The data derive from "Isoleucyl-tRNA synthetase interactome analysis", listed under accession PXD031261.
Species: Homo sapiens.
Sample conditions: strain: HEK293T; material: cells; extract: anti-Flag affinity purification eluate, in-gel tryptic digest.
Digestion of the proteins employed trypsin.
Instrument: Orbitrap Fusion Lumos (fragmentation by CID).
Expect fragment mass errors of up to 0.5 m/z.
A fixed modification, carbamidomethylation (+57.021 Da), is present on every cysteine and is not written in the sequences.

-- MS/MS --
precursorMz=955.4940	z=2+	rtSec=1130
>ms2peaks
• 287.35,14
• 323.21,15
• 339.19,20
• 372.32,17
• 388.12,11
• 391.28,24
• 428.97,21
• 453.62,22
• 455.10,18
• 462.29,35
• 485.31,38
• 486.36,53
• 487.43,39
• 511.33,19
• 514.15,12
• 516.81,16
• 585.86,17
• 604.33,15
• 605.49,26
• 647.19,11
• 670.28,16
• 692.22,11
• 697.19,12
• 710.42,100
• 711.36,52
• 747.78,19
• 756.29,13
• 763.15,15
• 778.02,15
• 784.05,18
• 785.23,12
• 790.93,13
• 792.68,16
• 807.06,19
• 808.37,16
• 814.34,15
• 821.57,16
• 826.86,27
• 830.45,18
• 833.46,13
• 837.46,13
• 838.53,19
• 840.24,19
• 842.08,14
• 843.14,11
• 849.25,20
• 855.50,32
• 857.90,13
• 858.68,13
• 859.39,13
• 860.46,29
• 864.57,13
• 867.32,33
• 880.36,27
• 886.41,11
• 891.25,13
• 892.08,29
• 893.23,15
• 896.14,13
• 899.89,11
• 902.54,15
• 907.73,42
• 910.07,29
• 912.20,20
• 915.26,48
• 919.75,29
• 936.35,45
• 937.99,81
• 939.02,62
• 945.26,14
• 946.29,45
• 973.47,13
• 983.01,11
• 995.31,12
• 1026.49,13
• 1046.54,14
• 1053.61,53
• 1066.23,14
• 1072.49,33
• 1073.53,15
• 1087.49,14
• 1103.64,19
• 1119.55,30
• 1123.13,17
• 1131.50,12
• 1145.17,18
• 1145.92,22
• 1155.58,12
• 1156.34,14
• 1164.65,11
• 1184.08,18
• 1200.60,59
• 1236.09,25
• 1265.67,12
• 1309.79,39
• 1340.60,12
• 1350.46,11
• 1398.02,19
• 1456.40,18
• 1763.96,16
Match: LSGPVM[+15.9949]QQSQQPQPLQK
Confidence: secure, 99%
Elemental formula: C81H136N24O27S
Error: +0.4 ppm
Cleavages seen: 7 of 16
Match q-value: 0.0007
Taxon: Homo sapiens
Order not fixed by the main ion series: L1-S2, G3-M6, S9-Q10, P12-Q13, P14-Q16
Assignments: y4 (485.31), y6 (710.42), y6 M+1 (711.36), y7 (838.53), y15^2 (855.50), p-H2O^2 (946.29), y9 (1053.61), b10 (1072.49), b10 M+1 (1073.53), y10-NH3 (1164.65), b11 (1200.60), y11 (1309.79), b16 (1763.96)